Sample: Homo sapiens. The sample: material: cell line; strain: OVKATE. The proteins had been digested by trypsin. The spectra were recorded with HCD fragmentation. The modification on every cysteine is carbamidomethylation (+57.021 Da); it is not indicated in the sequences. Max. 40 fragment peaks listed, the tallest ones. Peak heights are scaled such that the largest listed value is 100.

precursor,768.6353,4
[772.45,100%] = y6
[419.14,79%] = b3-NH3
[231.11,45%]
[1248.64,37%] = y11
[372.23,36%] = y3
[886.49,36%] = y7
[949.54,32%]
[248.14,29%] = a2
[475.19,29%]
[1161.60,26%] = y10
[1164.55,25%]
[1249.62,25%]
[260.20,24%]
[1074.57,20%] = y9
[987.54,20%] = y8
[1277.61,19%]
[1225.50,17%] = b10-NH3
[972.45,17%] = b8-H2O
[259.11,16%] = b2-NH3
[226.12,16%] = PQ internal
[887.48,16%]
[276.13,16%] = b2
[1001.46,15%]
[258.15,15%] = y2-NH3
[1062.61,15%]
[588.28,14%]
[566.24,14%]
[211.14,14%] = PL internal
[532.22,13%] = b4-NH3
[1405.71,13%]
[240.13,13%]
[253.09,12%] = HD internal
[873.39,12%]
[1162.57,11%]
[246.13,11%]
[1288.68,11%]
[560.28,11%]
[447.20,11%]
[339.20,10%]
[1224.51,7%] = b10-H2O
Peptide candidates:
1. QFCLQNAQHDPLLTGVSSSTNPFRPQK as its M+1 isotope (85%)
2. another sequence or form (15%)
PTMs: only the fixed ones
Molecular formula: C133H208N40O42S
Bonds covered: 8 of 26
Residues the ladder does not order: Q1-F2, C3-V16, P22-R24, P25-K27